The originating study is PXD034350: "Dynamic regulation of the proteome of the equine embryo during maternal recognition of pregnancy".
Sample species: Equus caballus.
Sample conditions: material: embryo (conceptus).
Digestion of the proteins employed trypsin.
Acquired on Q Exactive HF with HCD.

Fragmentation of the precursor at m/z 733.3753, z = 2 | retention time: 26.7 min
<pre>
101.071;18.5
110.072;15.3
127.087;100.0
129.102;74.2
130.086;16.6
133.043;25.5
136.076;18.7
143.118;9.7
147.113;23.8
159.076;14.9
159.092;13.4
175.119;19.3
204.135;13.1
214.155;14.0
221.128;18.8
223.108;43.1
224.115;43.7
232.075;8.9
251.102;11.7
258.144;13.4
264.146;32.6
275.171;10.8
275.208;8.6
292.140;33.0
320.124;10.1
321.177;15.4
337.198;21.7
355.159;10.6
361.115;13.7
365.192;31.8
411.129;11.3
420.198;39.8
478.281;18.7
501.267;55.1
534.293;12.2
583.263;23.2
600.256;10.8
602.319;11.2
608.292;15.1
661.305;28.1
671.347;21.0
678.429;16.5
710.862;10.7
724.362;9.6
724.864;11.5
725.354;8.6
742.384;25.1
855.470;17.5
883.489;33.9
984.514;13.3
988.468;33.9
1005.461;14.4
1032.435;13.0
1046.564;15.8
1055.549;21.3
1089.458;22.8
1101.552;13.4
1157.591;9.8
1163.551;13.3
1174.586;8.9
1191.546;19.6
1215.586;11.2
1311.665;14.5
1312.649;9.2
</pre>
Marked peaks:
  147.11 y1
  275.17 y2
  501.27 y4
  602.32 y5
  883.49 y8
  1046.56 y9
  1311.67 y11
  292.14 b2
  420.20 b3
  583.26 b4
  129.10 y1-H2O
  130.09 y1-NH3
  258.14 y2-NH3
  1157.59 y10-NH3
  127.09 a1
  264.15 a2
  724.36 precursor-H2O++
  724.86 precursor-NH3++
  355.16 internal PEQ
  101.07 Q immonium
  110.07 H immonium
  136.08 Y immonium
Likeliest peptide: (cam)-PHQYPALTPEQK
Probability: 80%
Other contenders: PH(cam)QYPALTPEQK [5%]
Same sequence; the site is what is uncertain.
Source protein: Fructose-bisphosphate aldolase (ALDOA, A0A3Q2L254)
Residues: 46-57
Protein's organism: Equus caballus
Neutral mass: 1464.736 Da